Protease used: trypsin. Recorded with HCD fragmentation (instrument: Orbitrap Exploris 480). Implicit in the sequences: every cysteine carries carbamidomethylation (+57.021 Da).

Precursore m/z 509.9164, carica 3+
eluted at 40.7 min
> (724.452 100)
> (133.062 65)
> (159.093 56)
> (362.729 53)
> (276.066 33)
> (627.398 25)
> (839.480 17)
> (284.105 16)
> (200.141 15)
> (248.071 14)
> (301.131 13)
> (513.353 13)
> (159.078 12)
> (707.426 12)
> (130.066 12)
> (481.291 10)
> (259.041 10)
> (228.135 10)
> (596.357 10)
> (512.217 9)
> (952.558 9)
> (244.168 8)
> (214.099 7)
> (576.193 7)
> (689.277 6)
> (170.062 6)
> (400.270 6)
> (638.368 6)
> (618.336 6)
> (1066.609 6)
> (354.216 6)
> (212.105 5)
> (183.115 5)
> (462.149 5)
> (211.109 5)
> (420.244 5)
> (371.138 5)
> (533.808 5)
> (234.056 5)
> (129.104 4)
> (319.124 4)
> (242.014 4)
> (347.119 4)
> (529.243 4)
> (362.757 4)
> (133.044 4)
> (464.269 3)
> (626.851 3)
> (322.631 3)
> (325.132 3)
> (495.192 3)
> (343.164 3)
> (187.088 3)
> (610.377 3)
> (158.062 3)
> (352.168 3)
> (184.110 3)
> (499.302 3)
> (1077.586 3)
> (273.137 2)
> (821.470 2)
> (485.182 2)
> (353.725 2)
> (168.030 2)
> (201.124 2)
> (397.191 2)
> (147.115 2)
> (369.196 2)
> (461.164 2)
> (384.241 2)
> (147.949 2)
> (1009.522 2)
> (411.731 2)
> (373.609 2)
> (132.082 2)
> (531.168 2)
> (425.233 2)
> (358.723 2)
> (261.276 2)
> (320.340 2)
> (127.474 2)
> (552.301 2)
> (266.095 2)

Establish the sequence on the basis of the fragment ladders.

For precursor m/z 509.9164 and charge 3+: neutral mass 1526.727 Da.

We read the y series from the C-terminus, starting from water plus a proton (19.018):
y1 147.115: +128.097 = K
y2 244.168: +97.053 = P
y3 400.270: +156.102 = R
y4 513.353: +113.083 = L/I
y5 627.398: +114.045 = N
y6 724.452: +97.054 = P
y7 839.480: +115.028 = D
y8 952.558: +113.078 = L/I
y9 1066.609: +114.051 = N
Mass difference, last y ion to MH+: 461.13 = unidentified residues

From the N-terminus, the b series, with one proton (1.007) as its origin:
b2 276.066: +275.059 = a gap that fits C(+57.02) + D (order open)
b3 462.149: +186.083 = W
b4 576.193: +114.044 = N
b5 689.277: +113.084 = L/I

Together the steps give [275.059 Da]WNLDPNLRPK, with each open stretch written as its mass. Leu and Ile weigh the same, so both are written L.

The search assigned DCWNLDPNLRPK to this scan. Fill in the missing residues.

- DC[Carbamidomethyl]: calculated 275.058, observed 275.059
Whole peptide: calculated 1526.730 Da, measured 1526.727.

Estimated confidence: very strong, 99%
Explained peaks: 147.115 [y1] | 244.168 [y2] | 400.270 [y3] | 513.353 [y4] | 627.398 [y5] | 724.452 [y6] | 362.729 [y6^2+] | 839.480 [y7] | 420.244 [y7^2+] | 952.558 [y8] | 1066.609 [y9] | 533.808 [y9^2+] | 626.851 [y10^2+] | 276.066 [b2] | 462.149 [b3] | 576.193 [b4] | 689.277 [b5] | 129.104 [y1-H2O] | 610.377 [y5-NH3] | 707.426 [y6-NH3] | 354.216 [y6-NH3^2+] | 821.470 [y7-H2O] | 411.731 [y7-NH3^2+] | 618.336 [y10-NH3^2+] | 248.071 [a2] | 184.110 [int(PN-CO)] | 200.141 [int(NL-CO)] | 212.105 [int(PN)] | 228.135 [int(NL)] | 273.137 [int(WN-CO)] | 301.131 [int(WN)] | 319.124 [int(CW-CO)] | 343.164 [int(NLD)] | 347.119 [int(CW)] | 384.241 [int(NLR)] | 461.164 [int(CWN)] | 481.291 [int(PNLR)] | 529.243 [int(WNLD)] | 133.044 [imm(C(cam))] | 159.093 [imm(W)]